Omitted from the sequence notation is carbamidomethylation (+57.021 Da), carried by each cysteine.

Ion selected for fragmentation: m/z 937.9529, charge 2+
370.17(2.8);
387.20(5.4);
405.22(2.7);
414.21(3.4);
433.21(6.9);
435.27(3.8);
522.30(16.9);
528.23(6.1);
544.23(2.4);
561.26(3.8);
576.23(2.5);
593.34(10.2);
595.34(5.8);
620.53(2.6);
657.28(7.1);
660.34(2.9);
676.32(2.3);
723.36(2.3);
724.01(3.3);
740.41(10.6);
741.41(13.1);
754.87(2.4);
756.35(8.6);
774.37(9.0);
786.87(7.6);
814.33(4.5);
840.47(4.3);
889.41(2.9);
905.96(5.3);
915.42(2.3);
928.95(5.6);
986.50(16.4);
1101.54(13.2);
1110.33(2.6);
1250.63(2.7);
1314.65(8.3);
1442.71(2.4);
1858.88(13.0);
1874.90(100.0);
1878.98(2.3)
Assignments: y3+ (435.27), y4+ (522.30), y5+ (593.34), y6+ (740.41), y8+ (986.50), y9+ (1101.54), y11+ (1314.65), y12+ (1442.71), b4+ (433.21), b5+ (561.26), b7+ (774.37), b8+ (889.41), b5-NH3+ (544.23), b7-H2O+ (756.35), parent-CH4SO++ (905.96), parent-H2O++ (928.95), parent+ (1874.90)
Call: FGVEQNVDM(ox)VFASFIR (0.99)
Modifications: oxidation on M9
Precursor error: -6.4 ppm
Bonds covered: 8 of 15
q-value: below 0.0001
Precursor neutral mass: 1873.891 Da
Order taken from the database: F1-E4, N6-V7, M9-V10, F14-R16

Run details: Source species: Bos taurus. Sample details: strain: Holstein (donor dams); material: pooled embryos; setting: developed in vivo; time: 8-12 cell stage. Protein cleavage by trypsin. The instrument used was timsTOF Pro.